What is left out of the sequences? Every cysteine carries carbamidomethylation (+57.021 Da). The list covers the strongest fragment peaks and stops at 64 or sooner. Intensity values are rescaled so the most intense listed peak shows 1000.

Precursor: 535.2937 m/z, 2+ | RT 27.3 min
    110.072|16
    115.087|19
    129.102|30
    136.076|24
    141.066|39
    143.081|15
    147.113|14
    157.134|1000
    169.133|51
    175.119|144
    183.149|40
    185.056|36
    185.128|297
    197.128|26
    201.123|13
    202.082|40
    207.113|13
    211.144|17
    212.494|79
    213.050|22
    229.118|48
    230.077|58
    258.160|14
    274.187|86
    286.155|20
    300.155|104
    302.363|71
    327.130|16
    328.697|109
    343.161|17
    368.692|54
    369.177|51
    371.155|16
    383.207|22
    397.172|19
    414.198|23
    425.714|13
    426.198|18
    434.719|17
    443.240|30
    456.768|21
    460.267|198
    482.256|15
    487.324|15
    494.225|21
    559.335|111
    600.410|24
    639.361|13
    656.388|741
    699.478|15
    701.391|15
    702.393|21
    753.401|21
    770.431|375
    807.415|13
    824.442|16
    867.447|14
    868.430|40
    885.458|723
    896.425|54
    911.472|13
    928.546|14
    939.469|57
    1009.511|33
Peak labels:
mz,ion
157.134,a2
656.388,y5
885.458,y7
770.431,y6
185.128,b2
460.267,y3
175.119,y1
559.335,y4
328.697,y5++
300.155,b3
274.187,y2
230.077,internal-DN
169.133,internal-PV-CO
229.118,internal-ID
202.082,internal-DN-CO
868.430,y7-NH3
197.128,internal-PV
414.198,b4
383.207,internal-PVW
753.401,y6-NH3
494.225,b5-NH3
286.155,internal-VW
397.172,b4-NH3
426.198,internal-DNPV
343.161,internal-IDN
434.719,y7-NH3++
327.130,internal-DNP
867.447,y7-H2O
258.160,internal-VW-CO
639.361,y5-NH3
201.123,internal-ID-CO
Best candidate: AIDNPVWVR
Confidence in the match: very high
Other candidates: none
Modifications: none; Molecular formula: C49H76N14O13; Calculated monoisotopic mass: 1068.5716 Da; Precursor mass error: +1.1 ppm; Matched intensity: 83%; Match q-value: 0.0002; Peptide ends: one end was not made by the enzyme; Order not fixed by the main ion series: A1-I2

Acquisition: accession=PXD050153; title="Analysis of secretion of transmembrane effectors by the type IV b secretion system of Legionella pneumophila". Sample from Legionella pneumophila. Proteins were subjected to digestion with trypsin. Instrument and fragmentation method: Q Exactive, HCD.